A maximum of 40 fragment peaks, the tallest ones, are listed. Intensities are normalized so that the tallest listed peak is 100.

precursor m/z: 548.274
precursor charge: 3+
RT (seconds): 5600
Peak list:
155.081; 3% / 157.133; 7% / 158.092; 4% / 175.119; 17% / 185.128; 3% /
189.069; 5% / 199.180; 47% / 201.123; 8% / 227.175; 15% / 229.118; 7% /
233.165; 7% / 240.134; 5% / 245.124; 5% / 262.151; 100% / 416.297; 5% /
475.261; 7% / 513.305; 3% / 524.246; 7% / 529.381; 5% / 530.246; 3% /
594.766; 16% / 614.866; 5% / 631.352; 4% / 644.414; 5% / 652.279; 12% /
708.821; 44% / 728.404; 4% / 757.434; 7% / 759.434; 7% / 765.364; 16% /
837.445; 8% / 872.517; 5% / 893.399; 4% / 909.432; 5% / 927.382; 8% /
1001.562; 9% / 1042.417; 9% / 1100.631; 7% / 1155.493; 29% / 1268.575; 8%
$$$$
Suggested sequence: LLLDETYRDFDSR (99%)
Mods: none
Molecular formula: C72H111N19O25
Calculated mass: 1641.7999 Da
Intensity explained: 64%
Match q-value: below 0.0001
Source protein: aspartate transaminase (SPO2144, Q5LRI4)
Residues: 199-211
Ions assigned: 175.119 = y1, 262.151 = y2, 524.246 = y4, 530.246 = y8(2+), 594.766 = y9(2+), 652.279 = y10(2+), 708.821 = y11(2+), 765.364 = y12(2+), 227.175 = b2, 158.092 = y1-NH3, 245.124 = y2-NH3, 199.180 = a2, 201.123 = int(LD-CO), 229.118 = int(LD)

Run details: Organisms in this study: Alteromonas macleodii and Ruegeria pomeroyi DSS-3. Experimental condition: strain: DSS-3; material: cells; medium: acetate. The protease used was trypsin. Data were collected on Orbitrap Fusion.